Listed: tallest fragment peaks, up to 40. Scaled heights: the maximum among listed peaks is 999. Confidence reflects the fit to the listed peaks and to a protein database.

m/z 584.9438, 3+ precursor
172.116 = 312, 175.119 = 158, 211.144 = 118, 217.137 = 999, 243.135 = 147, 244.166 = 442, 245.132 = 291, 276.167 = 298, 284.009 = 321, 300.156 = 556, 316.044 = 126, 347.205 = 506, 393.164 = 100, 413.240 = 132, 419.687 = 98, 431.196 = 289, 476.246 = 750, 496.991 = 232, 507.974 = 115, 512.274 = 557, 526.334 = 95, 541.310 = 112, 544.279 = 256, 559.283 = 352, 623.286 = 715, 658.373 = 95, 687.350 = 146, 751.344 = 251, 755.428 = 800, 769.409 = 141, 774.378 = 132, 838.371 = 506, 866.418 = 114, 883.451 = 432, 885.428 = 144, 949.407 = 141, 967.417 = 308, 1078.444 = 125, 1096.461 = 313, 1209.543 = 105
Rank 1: MLGELLEESQM[+15.9949]EATR
Estimated confidence: 99%
Chemical formula: C71H121N19O28S2 | Protein match: TNFAIP3-interacting protein 1 (TNIP1, Q15025) | Location: 44-58 | Species: Homo sapiens | Residues whose order the peaks leave open: M1-L2, G3-E4
Ions assigned:
y(1): 175.119
y(2): 276.167
y(3): 347.205
y(4): 476.246
y(5): 623.286
y(6): 751.344
y(7): 838.371
y(7)^2+: 419.687
y(8): 967.417
y(9): 1096.461
y(10): 1209.543
b(2): 245.132
b(4): 431.196
b(5): 544.279
y(5)-64: 559.283
y(7)-64: 774.378
y(8)-18: 949.407
y(9)-18: 1078.444
a(2): 217.137
int EL: 243.135
int LGE: 300.156
int LGEL: 413.240

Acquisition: The biological source of the sample is Homo sapiens. The protein sample was treated with trypsin for digestion. Fragmentation = HCD.